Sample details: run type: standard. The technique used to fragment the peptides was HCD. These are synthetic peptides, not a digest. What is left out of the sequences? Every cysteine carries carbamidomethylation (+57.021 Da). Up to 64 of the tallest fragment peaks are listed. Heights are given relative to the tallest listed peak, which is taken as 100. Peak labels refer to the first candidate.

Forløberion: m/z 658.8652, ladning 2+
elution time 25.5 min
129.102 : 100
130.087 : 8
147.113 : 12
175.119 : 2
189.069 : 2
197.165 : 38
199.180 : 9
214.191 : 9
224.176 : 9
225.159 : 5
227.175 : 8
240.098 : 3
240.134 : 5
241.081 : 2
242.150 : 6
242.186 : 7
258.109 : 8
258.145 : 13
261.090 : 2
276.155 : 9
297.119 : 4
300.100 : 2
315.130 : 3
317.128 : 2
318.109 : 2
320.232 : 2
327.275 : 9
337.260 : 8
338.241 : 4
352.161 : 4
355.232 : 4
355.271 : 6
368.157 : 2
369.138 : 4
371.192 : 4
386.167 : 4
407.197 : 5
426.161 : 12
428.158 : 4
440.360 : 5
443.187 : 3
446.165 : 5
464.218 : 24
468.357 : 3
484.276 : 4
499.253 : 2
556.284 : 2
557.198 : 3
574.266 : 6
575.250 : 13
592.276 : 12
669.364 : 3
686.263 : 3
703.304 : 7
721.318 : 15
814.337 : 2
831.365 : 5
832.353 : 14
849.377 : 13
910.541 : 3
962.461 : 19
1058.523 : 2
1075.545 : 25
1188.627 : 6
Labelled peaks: 147.113 [y1+], 276.155 [y2+], 407.197 [y3+], 464.218 [y4+], 592.276 [y5+], 721.318 [y6+], 849.377 [y7+], 962.461 [y8+], 1075.545 [y9+], 1188.627 [y10+], 242.186 [b2+], 355.271 [b3+], 468.357 [b4+], 910.541 [b8+], 129.102 [y1-H2O+], 130.087 [y1-NH3+], 258.145 [y2-H2O+], 574.266 [y5-H2O+], 575.250 [y5-NH3+], 703.304 [y6-H2O+], 352.161 [y6-H2O++], 831.365 [y7-H2O+], 832.353 [y7-NH3+], 1058.523 [y9-NH3+], 224.176 [b2-H2O+], 225.159 [b2-NH3+], 337.260 [b3-H2O+], 338.241 [b3-NH3+], 214.191 [a2+], 327.275 [a3+], 440.360 [a4+], 189.069 [int. GM], 199.180 [int. IL-CO], 227.175 [int. IL], 240.098 [int. QE-H2O], 242.150 [int. LQ], 258.109 [int. QE], 261.090 [int. ME], 297.119 [int. EQG-H2O], 300.100 [int. GME-H2O], 315.130 [int. EQG], 317.128 [int. QGM], 318.109 [int. GME], 355.232 [int. LLQ], 368.157 [int. QEQ-H2O], 371.192 [int. LQE], 386.167 [int. QEQ], 443.187 [int. QEQG], 484.276 [int. LLQE], 499.253 [int. LQEQ]
Proposed peptide: KILLQEQGMEK
Estimated probability: 99%
Mass error: -0.9 ppm; Intensity explained: 84%; Cleavages seen: 10 of 10; Measured neutral mass: 1315.716 Da; Order not shown by the fragments: none